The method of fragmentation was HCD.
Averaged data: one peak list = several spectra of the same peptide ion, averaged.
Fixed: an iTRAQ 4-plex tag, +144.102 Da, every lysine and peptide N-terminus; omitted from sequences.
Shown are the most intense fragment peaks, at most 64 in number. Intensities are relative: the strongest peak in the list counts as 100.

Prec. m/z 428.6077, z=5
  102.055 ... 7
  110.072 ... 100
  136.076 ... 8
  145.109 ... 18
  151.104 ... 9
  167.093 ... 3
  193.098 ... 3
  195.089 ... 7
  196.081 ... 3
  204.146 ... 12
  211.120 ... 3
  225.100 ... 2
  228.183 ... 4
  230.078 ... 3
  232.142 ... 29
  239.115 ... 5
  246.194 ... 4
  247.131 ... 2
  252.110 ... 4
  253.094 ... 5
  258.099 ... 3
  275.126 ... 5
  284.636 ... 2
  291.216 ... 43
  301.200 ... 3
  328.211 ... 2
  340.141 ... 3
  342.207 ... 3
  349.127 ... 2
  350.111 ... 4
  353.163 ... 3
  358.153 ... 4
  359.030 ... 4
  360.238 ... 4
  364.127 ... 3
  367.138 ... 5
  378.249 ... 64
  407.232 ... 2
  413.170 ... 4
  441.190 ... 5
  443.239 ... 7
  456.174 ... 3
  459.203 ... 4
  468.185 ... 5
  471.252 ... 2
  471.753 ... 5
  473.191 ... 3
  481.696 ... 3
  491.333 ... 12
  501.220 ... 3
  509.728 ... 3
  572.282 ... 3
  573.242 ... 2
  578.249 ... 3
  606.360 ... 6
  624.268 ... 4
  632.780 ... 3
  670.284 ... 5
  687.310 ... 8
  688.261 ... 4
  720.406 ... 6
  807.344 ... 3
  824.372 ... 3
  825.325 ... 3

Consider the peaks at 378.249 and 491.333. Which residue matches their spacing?
The peaks are 113.084 apart, matching leucine or isoleucine (L/I) with residue mass 113.084.

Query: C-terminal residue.
K, that is, lysine.

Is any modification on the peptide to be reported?
None to report.

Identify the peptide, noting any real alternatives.
1. SPNEDHHGYTHNDLSK (confidence 0.99)

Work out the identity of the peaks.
{"y(1)": 291.22, "y(2)": 378.25, "y(3)": 491.33, "y(4)": 606.36, "y(5)": 720.41, "b(1)": 232.14, "b(3)": 443.24, "b(4)": 572.28, "b(5)": 687.31, "b(6)": 824.37, "b(8)^2+": 509.73, "y(2)-18": 360.24, "b(5)-17": 670.28, "b(6)-17": 807.34, "b(8)-17^2+": 501.22, "b(10)-18^2+": 632.78, "a(1)": 204.15, "a(2)": 301.20, "int HG-28": 167.09, "int HG": 195.09, "int TH-28": 211.12, "int DH-28": 225.10, "int ND": 230.08, "int TH": 239.12, "int HH-28": 247.13, "int HN": 252.11, "int DH": 253.09, "int HH": 275.13, "int THN": 353.16, "int HGY": 358.15, "int HND": 367.14, "int PNED": 456.17, "int HGYT": 459.20, "int THND": 468.19, "imm(E)": 102.06, "imm(H)": 110.07, "imm(Y)": 136.08, "intact tag": 145.11}

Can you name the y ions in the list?
y1, y2, y3, y4 and y5.

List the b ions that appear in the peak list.
b1, b3, b4, b5, b6 and b8.

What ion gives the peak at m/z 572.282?
m/z 572.282 represents b(4), namely the first 4 residues (SPNE), charge 1+.